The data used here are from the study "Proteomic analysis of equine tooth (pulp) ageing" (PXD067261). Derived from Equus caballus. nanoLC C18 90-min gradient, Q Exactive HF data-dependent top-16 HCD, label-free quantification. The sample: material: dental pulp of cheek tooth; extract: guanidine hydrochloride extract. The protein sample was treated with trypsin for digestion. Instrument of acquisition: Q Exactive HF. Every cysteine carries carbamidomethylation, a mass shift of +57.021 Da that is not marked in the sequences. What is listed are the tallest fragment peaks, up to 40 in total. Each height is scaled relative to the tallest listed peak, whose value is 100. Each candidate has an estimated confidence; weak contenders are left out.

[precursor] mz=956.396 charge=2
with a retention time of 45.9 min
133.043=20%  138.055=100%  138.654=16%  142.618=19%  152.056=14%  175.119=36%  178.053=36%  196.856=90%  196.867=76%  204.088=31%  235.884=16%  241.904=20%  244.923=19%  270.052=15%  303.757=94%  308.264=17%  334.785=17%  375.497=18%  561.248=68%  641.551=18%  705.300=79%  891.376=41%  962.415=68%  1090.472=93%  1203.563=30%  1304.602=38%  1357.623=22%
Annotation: y1 +R (175.119) | y4 +PCE (561.248) | y6 +GS (705.300) | y7 +W (891.376) | y8 +A (962.415) | y10 +GA (1090.472) | y11 +L (1203.563) | y12 +T (1304.602) | y13-H2O (1357.623) | immonium C(cam) (133.043)
Peptide: SECCATLGAAWGSPCER 0.99
Chemical formula: C76H118N24O28S3
Explained intensity: 45%
Organism: Equus caballus
Observed mass: 1910.777 Da
Order not shown by the fragments: S1-A5, G8-A9, G12-S13, P14-E16